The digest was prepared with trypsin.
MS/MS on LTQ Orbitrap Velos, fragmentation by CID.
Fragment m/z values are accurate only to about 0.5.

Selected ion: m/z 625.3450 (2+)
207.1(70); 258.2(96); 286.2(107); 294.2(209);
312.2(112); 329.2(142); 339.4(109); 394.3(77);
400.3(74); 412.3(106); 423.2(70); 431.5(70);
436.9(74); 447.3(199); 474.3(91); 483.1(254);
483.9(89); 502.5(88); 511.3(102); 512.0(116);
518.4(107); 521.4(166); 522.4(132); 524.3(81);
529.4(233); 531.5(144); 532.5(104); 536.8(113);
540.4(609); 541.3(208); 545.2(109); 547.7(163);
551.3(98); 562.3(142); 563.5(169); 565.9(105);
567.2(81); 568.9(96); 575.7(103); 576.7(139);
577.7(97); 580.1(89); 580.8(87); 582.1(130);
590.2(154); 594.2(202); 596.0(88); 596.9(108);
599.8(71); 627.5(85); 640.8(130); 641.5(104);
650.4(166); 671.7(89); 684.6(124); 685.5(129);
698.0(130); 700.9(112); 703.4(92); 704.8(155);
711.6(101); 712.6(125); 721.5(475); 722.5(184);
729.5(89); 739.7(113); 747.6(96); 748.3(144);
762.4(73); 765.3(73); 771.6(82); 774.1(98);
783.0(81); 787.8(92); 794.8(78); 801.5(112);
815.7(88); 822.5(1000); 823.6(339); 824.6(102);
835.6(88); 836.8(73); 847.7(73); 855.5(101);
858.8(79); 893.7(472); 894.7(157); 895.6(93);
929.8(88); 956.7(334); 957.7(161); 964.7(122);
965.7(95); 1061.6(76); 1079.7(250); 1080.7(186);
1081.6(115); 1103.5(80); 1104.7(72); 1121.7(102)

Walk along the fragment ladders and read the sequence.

The precursor ion (m/z 625.3450, charge 2+) has a neutral mass of 1248.675 Da.

y ladder, starting at 19.018 for water plus a proton, read from the C-terminus:
y2 294.2: +275.2 = a gap that fits F + K/Q, or K/Q + M(+15.99) (order open)
y4 521.4: +227.2 = a gap that fits A + R, or K/Q + V, or L/I + N (order open)
y5 650.4: +129.0 = E
y6 721.5: +71.1 = A
y7 822.5: +101.0 = T
y8 893.7: +71.2 = A
y9 964.7: +71.0 = A
y10 1079.7: +115.0 = D
From the last y ion up to MH+: 170.0 = a gap that fits A + V, or G + L/I (order open)

We read the b series from the N-terminus, starting from a proton (1.007):
b? 286.2: +285.2 = a gap that fits E + R, or V + W (order open)
b? 529.4: +243.2 = a gap that fits D + K/Q, or E + N, or G + W, or R + S (order open)
b? 729.5: +200.1 = a gap that fits A + E, or C + P, or L/I + S, or T + V (order open)
b? 956.7: +227.2 = a gap that fits A + R, or K/Q + V, or L/I + N (order open)
b? 1103.5: +146.8 = F
Remaining mass between the last b ion and MH+ - H2O: 128.2 = K/Q

From these steps alone: [170.0]DAATAE[227.2]F(K/Q).

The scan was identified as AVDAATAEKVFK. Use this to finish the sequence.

170.0: AV, 170.106 by calculation
227.2: KV, 227.163 by calculation
The whole peptide comes to 1248.671 Da, against 1248.675 measured.

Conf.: high
Peak annotations: 258.2 [a3]; 286.2 [b3]; 294.2 [y2]; 400.3 [a5]; 447.3 [y8^2]; 511.3 [b6-18]; 521.4 [y4]; 529.4 [b6]; 540.4 [y10^2]; 650.4 [y5]; 721.5 [y6]; 722.5 [y6+i]; 729.5 [b8]; 822.5 [y7]; 823.6 [y7+i]; 893.7 [y8]; 894.7 [y8+i]; 956.7 [b10]; 957.7 [b10+i]; 964.7 [y9]; 965.7 [y9+i]; 1061.6 [y10-18]; 1079.7 [y10]; 1080.7 [y10+i]; 1103.5 [b11]